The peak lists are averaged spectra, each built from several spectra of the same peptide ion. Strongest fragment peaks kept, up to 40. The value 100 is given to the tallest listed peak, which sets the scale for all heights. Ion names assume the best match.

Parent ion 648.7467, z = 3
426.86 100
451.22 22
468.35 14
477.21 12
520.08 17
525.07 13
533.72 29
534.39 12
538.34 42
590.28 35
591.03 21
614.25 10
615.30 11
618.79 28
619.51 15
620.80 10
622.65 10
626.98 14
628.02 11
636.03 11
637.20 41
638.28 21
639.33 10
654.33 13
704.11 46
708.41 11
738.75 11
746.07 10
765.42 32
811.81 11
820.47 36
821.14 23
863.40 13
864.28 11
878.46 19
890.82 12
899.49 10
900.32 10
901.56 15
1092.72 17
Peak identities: 451.22 -> y1 +K[+304.2054]; 538.34 -> y2 +S; 637.20 -> y3 +V; 708.41 -> y4 +A; 765.42 -> y5 +G; 878.46 -> y6 +I; 1092.72 -> y8 +TI; 426.86 -> b2++ +[+304.2054]-K[+304.2054]D; 477.21 -> b3++ +T; 533.72 -> b4++ +I; 590.28 -> b5++ +I; 618.79 -> b6++ +G; 654.33 -> b7++ +A; 704.11 -> b8++ +V; 638.28 -> y3 isotope
Putative peptide: [+304.2054]-K[+304.2054]DTIIGAVSK[+304.2054]
Posterior probability: 99%
Other possibilities: none
Molecular formula: C66[13C]21H154N21[15N]3O24
Monoisotopic mass: 1943.2183 Da
Share of listed intensity explained: 58%
Bond coverage: 8 of 9
Source protein: Thioredoxin M1, chloroplastic (At1g03680, O48737)

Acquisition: Species of origin: Arabidopsis thaliana. Dissociation method: CID. Fragment tolerance: 0.5 m/z.